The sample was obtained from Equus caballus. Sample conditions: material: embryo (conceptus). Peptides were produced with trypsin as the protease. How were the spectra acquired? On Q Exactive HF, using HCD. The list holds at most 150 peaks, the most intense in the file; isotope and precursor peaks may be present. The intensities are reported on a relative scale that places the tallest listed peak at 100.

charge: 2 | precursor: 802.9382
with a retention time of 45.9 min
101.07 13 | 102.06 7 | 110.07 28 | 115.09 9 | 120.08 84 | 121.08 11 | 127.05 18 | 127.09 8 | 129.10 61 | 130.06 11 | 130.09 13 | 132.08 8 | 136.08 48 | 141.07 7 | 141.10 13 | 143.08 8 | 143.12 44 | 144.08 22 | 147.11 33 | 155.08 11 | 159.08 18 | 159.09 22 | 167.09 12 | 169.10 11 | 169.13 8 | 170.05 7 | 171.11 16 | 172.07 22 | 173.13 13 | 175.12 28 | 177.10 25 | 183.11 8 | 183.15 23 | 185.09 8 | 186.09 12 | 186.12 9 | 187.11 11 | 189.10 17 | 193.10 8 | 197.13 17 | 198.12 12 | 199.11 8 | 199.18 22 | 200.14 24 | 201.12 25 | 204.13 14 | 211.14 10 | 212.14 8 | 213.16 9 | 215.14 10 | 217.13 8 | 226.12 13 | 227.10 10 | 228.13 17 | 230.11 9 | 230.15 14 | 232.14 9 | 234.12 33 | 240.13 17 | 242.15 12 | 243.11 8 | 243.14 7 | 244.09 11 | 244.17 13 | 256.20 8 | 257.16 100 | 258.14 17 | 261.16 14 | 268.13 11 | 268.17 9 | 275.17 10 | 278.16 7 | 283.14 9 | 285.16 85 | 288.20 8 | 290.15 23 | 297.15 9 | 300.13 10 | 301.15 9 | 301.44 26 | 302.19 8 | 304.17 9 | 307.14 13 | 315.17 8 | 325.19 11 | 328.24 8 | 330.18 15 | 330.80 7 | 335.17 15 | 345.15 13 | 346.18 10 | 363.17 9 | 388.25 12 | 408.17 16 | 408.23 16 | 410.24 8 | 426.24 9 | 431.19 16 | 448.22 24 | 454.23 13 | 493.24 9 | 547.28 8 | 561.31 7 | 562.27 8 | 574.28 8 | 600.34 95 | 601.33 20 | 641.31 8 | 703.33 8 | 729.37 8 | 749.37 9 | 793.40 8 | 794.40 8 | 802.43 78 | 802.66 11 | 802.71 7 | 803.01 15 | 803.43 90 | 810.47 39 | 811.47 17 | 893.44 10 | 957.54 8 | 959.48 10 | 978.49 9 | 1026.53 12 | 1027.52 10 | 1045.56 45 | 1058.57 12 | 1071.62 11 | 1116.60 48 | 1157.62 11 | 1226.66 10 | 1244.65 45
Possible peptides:
  [+57.0215]-NLYVTFPIPDLQK [85%]
PTMs: carbamidomethylation on the N-terminus; Theoretical neutral mass: 1603.8610 Da; Intensity explained: 33%; Bonds covered: 10 of 12; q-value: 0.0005; Measured neutral mass: 1603.862 Da
Marked peaks: 147.11 (y_1+), 275.17 (y_2+), 388.25 (y_3+), 600.34 (y_5+), 810.47 (y_7+), 957.54 (y_8+), 172.07 (b_1+), 285.16 (b_2+), 448.22 (b_3+), 547.28 (b_4+), 129.10 (y_1-H2O+), 130.09 (y_1-NH3+), 258.14 (y_2-NH3+), 268.13 (b_2-NH3+), 431.19 (b_3-NH3+), 144.08 (a_1+), 257.16 (a_2+), 346.18 (int. TFP), 454.23 (int. PDLQ), 101.07 (immonium Q), 120.08 (immonium F), 136.08 (immonium Y), 121.08 (immonium F M+1), 811.47 (y_7+ M+1)